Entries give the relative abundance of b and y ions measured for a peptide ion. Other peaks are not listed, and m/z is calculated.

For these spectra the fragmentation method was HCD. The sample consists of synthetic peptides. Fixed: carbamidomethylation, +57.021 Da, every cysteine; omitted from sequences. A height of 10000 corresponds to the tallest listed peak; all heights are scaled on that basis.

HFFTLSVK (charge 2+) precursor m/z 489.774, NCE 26
147.113 = 4700 [y1], 246.181 = 1400 [y2]
285.135 = 7798 [b2], 333.213 = 1500 [y3]
367.187 = 300 [b6(2+)], 432.203 = 700 [b3]
446.297 = 400 [y4], 533.251 = 700 [b4]
547.345 = 1200 [y5], 646.335 = 1400 [b5]
694.413 = 10000 [y6], 733.367 = 2400 [b6]
832.435 = 800 [b7], 841.482 = 9102 [y7]

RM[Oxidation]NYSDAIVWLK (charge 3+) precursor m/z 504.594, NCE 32
147.113 = 3301 [y1], 209.597 = 400 [b3(2+)]
260.197 = 4800 [y2], 273.176 = 300 [y4(2+)]
291.129 = 500 [b4(2+)], 304.144 = 500 [b2]
329.718 = 300 [y5(2+)], 334.645 = 1400 [b5(2+)]
418.187 = 9502 [b3], 446.276 = 6299 [y3]
545.345 = 10000 [y4], 581.250 = 4099 [b4]
658.429 = 4299 [y5], 668.282 = 800 [b5]
729.466 = 2800 [y6], 783.309 = 7100 [b6]
844.493 = 3999 [y7], 854.346 = 4800 [b7]
931.525 = 1100 [y8], 967.430 = 500 [b8]

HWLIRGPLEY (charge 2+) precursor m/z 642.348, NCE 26
182.081 = 1538 [y1], 324.146 = 6152 [b2]
437.230 = 769 [b3], 487.290 = 1538 [b8(2+)]
551.811 = 3845 [b9(2+)], 734.383 = 769 [y6]
847.467 = 2307 [y7], 960.551 = 10000 [y8]
1146.631 = 6924 [y9]

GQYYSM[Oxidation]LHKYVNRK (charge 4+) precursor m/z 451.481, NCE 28
147.113 = 1053 [y1], 186.087 = 4631 [b2]
340.198 = 211 [y5(2+)], 349.151 = 211 [b3]
404.245 = 1053 [y6(2+)], 417.257 = 421 [y3]
431.236 = 2632 [y10(3+)], 472.775 = 1158 [y7(2+)]
485.591 = 5054 [y11(3+)], 516.325 = 526 [y4]
529.317 = 947 [y8(2+)], 539.945 = 4946 [y12(3+)]
602.835 = 1053 [y9(2+)], 646.351 = 10000 [y10(2+)]
679.389 = 1263 [y5], 727.882 = 3999 [y11(2+)]
807.484 = 421 [y6], 944.542 = 105 [y7]

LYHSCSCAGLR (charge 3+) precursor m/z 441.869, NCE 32
175.119 = 4700 [y1], 208.634 = 100 [y4(2+)]
288.203 = 1000 [y2], 288.650 = 300 [y5(2+)]
331.142 = 300 [b5(2+)], 345.224 = 7300 [y3]
414.214 = 1500 [b3], 416.262 = 10000 [y4]
501.246 = 1000 [b4], 524.227 = 1100 [y9(2+)]
576.292 = 3301 [y5], 605.758 = 500 [y10(2+)]
661.276 = 600 [b5], 663.324 = 1200 [y6]
748.308 = 900 [b6], 823.355 = 300 [y7]
908.339 = 200 [b7], 910.387 = 2100 [y8]

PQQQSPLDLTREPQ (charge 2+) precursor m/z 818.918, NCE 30
147.076 = 1200 [y1], 226.119 = 9399 [b2]
244.129 = 6299 [y2], 354.177 = 5698 [b3]
373.172 = 200 [y3], 482.236 = 2600 [b4]
529.273 = 1500 [y4], 534.788 = 700 [y9(2+)]
569.268 = 2800 [b5], 578.304 = 200 [y10(2+)]
630.321 = 2400 [y5], 632.836 = 300 [b11(2+)]
642.333 = 100 [y11(2+)], 666.321 = 200 [b6]
697.357 = 2900 [b12(2+)], 706.362 = 400 [y12(2+)]
743.405 = 3999 [y6], 745.884 = 500 [b13(2+)]
770.392 = 300 [y13(2+)], 779.405 = 400 [b7]
858.432 = 2100 [y7], 894.432 = 800 [b8]
971.516 = 600 [y8], 1007.516 = 200 [b9]
1068.568 = 10000 [y9], 1155.600 = 5698 [y10]
1264.664 = 300 [b11], 1283.659 = 2500 [y11]
1393.707 = 1700 [b12], 1411.718 = 3301 [y12]
1539.776 = 200 [y13]

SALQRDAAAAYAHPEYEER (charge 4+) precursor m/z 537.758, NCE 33
159.076 = 1600 [b2], 175.119 = 800 [y1]
272.160 = 100 [b3], 304.162 = 1300 [y2]
336.177 = 200 [b6(2+)], 411.685 = 1200 [y6(2+)]
480.215 = 1500 [y7(2+)], 515.733 = 400 [y8(2+)]
556.320 = 200 [b5], 583.604 = 300 [y15(3+)]
596.267 = 1000 [y4], 597.265 = 1200 [y9(2+)]
626.291 = 1400 [y16(3+)], 632.783 = 1400 [y10(2+)]
663.985 = 3301 [y17(3+)], 668.302 = 1200 [y11(2+)]
671.347 = 600 [b6], 687.664 = 500 [y18(3+)]
703.820 = 500 [y12(2+)], 725.310 = 600 [y5]
742.384 = 900 [b7], 813.421 = 800 [b8]
822.363 = 10000 [y6], 884.458 = 200 [b9]
959.422 = 1200 [y7], 1030.459 = 700 [y8]

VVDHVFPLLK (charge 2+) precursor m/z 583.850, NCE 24
147.113 = 7368 [y1], 199.144 = 2106 [b2]
260.197 = 2632 [y2], 314.171 = 526 [b3]
397.713 = 1053 [b7(2+)], 427.268 = 4736 [y7(2+)]
451.230 = 2632 [b4], 470.334 = 3157 [y4]
484.782 = 10000 [y8(2+)], 534.316 = 3157 [y9(2+)]
550.298 = 4211 [b5], 617.402 = 4736 [y5]
697.367 = 3157 [b6], 716.471 = 3157 [y6]
853.529 = 1578 [y7], 907.504 = 3684 [b8]
968.556 = 4736 [y8], 1020.588 = 3157 [b9]

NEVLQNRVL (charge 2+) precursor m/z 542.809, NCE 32
132.102 = 200 [y1], 231.170 = 200 [y2]
244.093 = 6899 [b2], 343.161 = 3799 [b3]
371.732 = 200 [y6(2+)], 387.271 = 400 [y3]
427.728 = 100 [b7(2+)], 456.245 = 200 [b4]
501.314 = 2300 [y4], 629.373 = 5498 [y5]
742.457 = 10000 [y6], 841.525 = 6699 [y7]
854.448 = 300 [b7], 970.568 = 300 [y8]

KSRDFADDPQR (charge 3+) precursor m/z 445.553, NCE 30
175.119 = 1100 [y1], 200.619 = 1700 [y3(2+)]
244.135 = 600 [b4(2+)], 258.132 = 200 [y4(2+)]
303.178 = 400 [y2], 317.669 = 200 [b5(2+)]
353.188 = 900 [b6(2+)], 400.230 = 10000 [y3]
410.701 = 700 [b7(2+)], 468.215 = 1801 [b8(2+)]
487.262 = 400 [b4], 515.257 = 1400 [y4]
603.779 = 4299 [y10(2+)], 630.284 = 1700 [y5]
634.331 = 200 [b5], 701.321 = 400 [y6]
705.368 = 200 [b6], 820.395 = 200 [b7]
848.390 = 400 [y7], 935.422 = 300 [b8]